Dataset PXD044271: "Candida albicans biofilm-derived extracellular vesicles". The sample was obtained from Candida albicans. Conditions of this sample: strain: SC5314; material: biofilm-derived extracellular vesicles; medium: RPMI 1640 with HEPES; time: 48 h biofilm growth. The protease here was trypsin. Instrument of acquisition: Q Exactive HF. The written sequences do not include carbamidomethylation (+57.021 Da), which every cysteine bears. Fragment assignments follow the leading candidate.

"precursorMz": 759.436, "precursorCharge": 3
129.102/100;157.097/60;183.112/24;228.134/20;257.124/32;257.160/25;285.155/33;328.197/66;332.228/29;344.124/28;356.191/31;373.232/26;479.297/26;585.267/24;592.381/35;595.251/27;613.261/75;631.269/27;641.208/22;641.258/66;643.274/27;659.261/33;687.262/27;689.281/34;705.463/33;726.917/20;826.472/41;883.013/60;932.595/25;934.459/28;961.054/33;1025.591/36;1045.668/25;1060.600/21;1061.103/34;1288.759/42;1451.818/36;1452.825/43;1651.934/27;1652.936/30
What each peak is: 332.228 (y3 +GKK), 479.297 (y4 +F), 592.381 (y5 +L), 705.463 (y6 +I), 932.595 (y8 +QV), 1045.668 (y9 +L), 1288.759 (y11 +DQ), 1451.818 (y12 +Y), 1651.934 (y14 +SL), 826.472 (y14 2+), 883.013 (y15 2+ +I), 961.054 (y17 2+ +GV), 1060.600 (y20 2+ +AGA), 157.097 (b2 +GV), 228.134 (b3 +A), 285.155 (b4 +G), 356.191 (b5 +A), 129.102 (a2), 257.160 (a4), 328.197 (a5), 257.124 (internal AGAG), 1061.103 (y20 2+ isotope), 1452.825 (y12 isotope), 1652.936 (y14 isotope)
Suggested sequence: GVAGAGVISLYDQLQVILFGKK
Chance of being right: 99%
Competing matches: none found
Modifications: none; Formula: C106H174N26O29; Theoretical neutral mass: 2275.2940 Da; Backbone bonds with an ion: 14 of 21; Source protein: ADP/ATP translocase (PET9, Q5A516)